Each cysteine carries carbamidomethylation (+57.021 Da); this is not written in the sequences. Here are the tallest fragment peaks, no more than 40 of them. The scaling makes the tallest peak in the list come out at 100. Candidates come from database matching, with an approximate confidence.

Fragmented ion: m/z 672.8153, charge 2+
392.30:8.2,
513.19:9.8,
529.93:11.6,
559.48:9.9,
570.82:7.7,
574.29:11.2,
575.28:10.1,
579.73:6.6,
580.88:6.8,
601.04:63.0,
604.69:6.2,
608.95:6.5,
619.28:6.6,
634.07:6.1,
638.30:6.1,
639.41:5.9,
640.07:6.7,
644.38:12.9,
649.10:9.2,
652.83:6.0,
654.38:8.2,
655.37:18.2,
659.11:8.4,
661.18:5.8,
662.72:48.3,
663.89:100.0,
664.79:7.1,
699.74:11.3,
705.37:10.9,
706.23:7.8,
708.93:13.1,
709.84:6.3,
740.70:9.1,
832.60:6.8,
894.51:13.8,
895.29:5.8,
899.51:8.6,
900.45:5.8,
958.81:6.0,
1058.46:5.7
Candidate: ASEGTFNFVMNK [probable]
Monoisotopic mass: 1343.6180 Da
Error: -1.4 ppm
Bonds covered: 3 of 11
Source protein: Saccharopine dehydrogenase NADP binding domain-containing protein (KP509_05G061700, A0A8T2UPC1)
Protein positions: 406-417
Organism: Ceratopteris richardii
Neutral mass: 1343.616 Da
Residues whose order the peaks leave open: A1-T5, F6-N7, F8-V9, M10-K12
Fragment ions: prec-H2O²⁺ (663.89) | y7 (899.51) | y3 (392.30) | y5 (638.30) | y7 iso1 (900.45)

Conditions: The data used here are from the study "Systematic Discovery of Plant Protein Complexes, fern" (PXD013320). Sample species: Ceratopteris richardii. Frozen fronds powdered, extracted in Tris/NaCl/NP40 buffer, fractionated by SEC (BioSep SEC-s4000), SP3 bead digestion with trypsin, C18 desalting, Orbitrap Fusion data-dependent CID, 75 min gradient. Recorded for this sample: run type: fraction series; material: frond extract; extract: native extract, size exclusion chromatography. Digestion was done with trypsin. Data were collected on Orbitrap Fusion. Fragment tolerance: 0.5 m/z.